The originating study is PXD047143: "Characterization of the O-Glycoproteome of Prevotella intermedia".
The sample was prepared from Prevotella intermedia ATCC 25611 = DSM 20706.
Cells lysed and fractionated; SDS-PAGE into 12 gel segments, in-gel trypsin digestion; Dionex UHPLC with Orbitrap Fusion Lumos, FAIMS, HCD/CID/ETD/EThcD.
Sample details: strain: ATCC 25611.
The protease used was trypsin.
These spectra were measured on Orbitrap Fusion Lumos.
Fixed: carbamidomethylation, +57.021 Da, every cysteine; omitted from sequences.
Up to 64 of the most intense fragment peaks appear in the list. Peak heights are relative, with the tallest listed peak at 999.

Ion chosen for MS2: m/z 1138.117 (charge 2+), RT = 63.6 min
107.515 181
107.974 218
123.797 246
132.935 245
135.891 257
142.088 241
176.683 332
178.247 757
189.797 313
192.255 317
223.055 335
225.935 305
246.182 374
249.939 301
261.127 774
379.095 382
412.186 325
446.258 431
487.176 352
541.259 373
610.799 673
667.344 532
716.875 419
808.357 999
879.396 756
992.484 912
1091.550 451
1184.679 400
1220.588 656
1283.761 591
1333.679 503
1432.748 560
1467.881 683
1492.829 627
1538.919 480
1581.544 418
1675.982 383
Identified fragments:
  246.182 y2
  446.258 y4
  1184.679 y11
  1283.761 y12
  1467.881 y14
  1538.919 y15
  1675.982 y16
  487.176 b4
  808.357 b7
  879.396 b8
  992.484 b9
  1091.550 b10
  1220.588 b11
  610.799 b11^2+
  1333.679 b12
  667.344 b12^2+
  1432.748 b13
  716.875 b13^2+
Matches:
* DENQLHAAIVEIVVLANAEVK | 0.99
Mods: none
Formula: C100H167N27O33
Theoretical neutral mass: 2274.2220 Da
Intensity explained: 59%
Cleavages seen: 12 of 20
Measured neutral mass: 2274.219 Da